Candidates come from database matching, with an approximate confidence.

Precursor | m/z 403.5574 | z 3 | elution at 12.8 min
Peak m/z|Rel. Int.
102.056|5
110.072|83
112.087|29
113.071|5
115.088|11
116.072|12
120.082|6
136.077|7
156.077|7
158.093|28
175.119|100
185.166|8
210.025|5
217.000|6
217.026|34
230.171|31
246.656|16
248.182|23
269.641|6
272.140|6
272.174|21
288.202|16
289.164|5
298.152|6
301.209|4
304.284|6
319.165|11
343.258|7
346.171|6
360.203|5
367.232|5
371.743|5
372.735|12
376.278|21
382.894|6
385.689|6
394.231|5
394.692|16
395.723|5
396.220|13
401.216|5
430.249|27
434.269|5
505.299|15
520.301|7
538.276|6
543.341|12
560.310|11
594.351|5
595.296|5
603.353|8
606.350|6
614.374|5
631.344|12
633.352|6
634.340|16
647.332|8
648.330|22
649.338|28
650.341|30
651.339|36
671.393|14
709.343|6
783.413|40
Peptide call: (tmt)-AEIAGHEPR
Confidence in the match: firm, 99%
Also possible: none close
Formula: C49[13C]4H86N15[15N]O16
Precursor mass error: -0.7 ppm
Bond coverage: 8 of 8
Order taken from the database: none
Fragment matches: 175.119: y1 | 110.072: imm(H) | 230.171: tag ion | 112.087: imm(R-NH3) | 158.093: y1-NH3 | 430.249: b2 | 648.330: y6-H2O | 272.174: y2 | 671.393: b5 | 543.341: b3 | 298.152: y5++ | 269.641: y4++ | 538.276: y4 | 102.056: imm(E) | 614.374: b4 | 595.296: y5 | 395.723: b6-H2O++ | 401.216: y3 | 301.209: b1

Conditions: The sample was prepared from Rattus norvegicus. Enzyme used for proteolysis: trypsin. Instrument: Q Exactive HF; fragmentation: HCD.